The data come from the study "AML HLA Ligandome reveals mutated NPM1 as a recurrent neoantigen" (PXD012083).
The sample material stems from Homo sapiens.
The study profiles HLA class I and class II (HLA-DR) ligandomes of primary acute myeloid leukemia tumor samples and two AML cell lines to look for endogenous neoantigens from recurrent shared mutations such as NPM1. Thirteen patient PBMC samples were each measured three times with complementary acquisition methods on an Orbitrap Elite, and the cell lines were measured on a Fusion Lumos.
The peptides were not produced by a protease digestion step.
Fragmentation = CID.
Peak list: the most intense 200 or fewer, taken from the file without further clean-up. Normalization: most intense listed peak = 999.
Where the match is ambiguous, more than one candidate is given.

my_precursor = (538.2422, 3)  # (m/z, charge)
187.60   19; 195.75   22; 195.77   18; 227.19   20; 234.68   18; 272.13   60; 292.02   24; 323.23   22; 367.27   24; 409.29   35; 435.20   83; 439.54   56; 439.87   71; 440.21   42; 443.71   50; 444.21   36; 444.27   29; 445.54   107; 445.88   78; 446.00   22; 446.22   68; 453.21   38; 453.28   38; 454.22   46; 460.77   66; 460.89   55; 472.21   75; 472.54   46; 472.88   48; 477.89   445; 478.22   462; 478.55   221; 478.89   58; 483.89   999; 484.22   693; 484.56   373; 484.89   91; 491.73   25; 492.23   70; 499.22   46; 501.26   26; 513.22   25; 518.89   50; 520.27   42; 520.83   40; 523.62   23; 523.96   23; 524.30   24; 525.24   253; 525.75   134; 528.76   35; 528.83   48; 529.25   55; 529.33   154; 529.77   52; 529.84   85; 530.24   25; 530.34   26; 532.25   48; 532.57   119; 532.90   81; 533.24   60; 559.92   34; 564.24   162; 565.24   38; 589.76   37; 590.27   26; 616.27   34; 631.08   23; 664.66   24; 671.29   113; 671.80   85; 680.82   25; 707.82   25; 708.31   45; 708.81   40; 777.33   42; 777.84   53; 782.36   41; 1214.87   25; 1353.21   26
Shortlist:
1) RDYEYNRYRDY (99%)
Modified residues: none; Formula: C71H97N21O23; Monoisotopic mass: 1611.7066 Da; Mass error: -1.1 ppm; Backbone bonds with an ion: 6 of 10; Taxon: Homo sapiens; Residues whose order the peaks leave open: R1-D2, N6-R7, R9-Y11
Assignments:
b(2)+	272.13
b(3)+	435.20
y(6)++	443.71
y(6)++ isotope	444.21
y(3)+	453.21
b(7)++	499.22
y(7)++	525.24
y(7)++ isotope	525.75
p-H2O+++	532.25
p-NH3+++	532.57
p-NH3+++ isotope	532.90
p-NH3+++ 2nd isotope	533.24
b(4)+	564.24
b(4)+ isotope	565.24
y(8)++	589.76
y(8)++ isotope	590.27
y(4)+	616.27
y(9)++	671.29
y(9)++ isotope	671.80
b(10)-NH3++	707.82